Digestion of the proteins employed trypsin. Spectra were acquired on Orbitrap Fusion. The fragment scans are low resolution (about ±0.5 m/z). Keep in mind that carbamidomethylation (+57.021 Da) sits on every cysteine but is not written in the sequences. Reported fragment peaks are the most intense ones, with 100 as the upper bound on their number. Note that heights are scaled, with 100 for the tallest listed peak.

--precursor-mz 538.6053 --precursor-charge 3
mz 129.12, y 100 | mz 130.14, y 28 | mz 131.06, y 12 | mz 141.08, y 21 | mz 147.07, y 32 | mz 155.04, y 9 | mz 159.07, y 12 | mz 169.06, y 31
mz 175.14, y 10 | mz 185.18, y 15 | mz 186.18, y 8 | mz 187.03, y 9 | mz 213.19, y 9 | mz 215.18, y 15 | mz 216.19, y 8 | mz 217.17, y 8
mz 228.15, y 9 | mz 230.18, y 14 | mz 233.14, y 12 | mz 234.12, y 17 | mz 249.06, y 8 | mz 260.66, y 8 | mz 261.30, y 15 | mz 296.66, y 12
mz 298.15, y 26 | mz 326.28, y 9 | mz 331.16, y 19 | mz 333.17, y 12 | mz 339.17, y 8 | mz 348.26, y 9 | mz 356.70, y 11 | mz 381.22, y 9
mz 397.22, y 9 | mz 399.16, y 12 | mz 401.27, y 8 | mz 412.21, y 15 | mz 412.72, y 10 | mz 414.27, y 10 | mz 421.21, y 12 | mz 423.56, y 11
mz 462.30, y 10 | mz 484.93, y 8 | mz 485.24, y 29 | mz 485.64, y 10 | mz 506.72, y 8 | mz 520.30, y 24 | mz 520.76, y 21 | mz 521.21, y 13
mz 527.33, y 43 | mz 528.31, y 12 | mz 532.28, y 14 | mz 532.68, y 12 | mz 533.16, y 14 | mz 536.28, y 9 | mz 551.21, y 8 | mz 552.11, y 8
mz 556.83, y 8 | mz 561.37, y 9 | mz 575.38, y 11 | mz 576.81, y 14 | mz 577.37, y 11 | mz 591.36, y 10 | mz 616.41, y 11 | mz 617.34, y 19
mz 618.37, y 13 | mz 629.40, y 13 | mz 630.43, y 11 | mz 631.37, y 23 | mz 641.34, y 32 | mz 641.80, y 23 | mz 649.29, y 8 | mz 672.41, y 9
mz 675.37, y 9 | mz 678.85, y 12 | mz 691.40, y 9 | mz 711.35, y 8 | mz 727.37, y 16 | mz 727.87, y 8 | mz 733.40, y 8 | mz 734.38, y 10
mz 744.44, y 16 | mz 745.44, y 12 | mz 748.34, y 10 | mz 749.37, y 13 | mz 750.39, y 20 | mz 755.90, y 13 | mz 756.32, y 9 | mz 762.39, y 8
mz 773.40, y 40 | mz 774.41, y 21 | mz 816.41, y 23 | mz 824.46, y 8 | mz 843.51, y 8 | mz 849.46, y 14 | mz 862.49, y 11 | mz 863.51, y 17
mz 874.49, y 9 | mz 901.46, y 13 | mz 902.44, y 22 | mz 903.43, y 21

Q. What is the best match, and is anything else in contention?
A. RQEIMDEHIEVSK, firm, 99%

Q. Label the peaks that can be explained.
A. 147.07 [y1] | 234.12 [y2] | 333.17 [y3] | 462.30 [y4] | 575.38 [y5] | 356.70 [y6^2+] | 421.21 [y7^2+] | 414.27 [b3] | 527.33 [b4] | 773.40 [b6] | 902.44 [b7] | 520.30 [b8^2+] | 576.81 [b9^2+] | 641.34 [b10^2+] | 734.38 [b12^2+] | 397.22 [b3-17] | 129.12 [a1 or y1-18] | 528.31 [b4 iso1] | 774.41 [b6 iso1]

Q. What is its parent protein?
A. Chlorite dismutase (Nmar_0515, A9A1Z8), residues 143 to 155.

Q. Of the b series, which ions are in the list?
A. b3, b4, b6, b7, b8, b9, b10 and b12.

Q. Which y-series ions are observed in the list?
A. y1, y2, y3, y4, y5, y6 and y7.

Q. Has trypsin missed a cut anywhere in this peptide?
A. 1; cleavage was missed after R1.